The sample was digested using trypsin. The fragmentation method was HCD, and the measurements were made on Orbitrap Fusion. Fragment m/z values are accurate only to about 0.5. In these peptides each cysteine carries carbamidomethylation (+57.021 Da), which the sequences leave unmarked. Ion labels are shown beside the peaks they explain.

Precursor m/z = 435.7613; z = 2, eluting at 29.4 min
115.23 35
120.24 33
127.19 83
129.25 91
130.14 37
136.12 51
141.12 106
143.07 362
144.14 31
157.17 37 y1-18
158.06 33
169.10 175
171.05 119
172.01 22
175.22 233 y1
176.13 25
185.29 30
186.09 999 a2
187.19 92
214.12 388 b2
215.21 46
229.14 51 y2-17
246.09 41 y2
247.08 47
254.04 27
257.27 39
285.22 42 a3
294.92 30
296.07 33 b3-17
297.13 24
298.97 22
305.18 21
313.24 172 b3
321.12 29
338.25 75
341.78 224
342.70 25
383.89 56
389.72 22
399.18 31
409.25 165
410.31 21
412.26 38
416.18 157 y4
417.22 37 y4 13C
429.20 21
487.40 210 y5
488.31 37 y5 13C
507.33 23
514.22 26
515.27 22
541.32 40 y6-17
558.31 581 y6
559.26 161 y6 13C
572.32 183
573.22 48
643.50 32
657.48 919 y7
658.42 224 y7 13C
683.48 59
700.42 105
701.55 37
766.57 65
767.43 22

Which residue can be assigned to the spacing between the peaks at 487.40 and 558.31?
Delta = 70.91; match: alanine (A) (residue mass 71.04).

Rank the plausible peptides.
NVVAAGLAR
Confidence in the match: very strong
Lower-ranked matches: -

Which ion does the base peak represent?
At m/z 186.09 the ion is a2, which denotes the first 2 residues (NV), charge 1+, minus CO.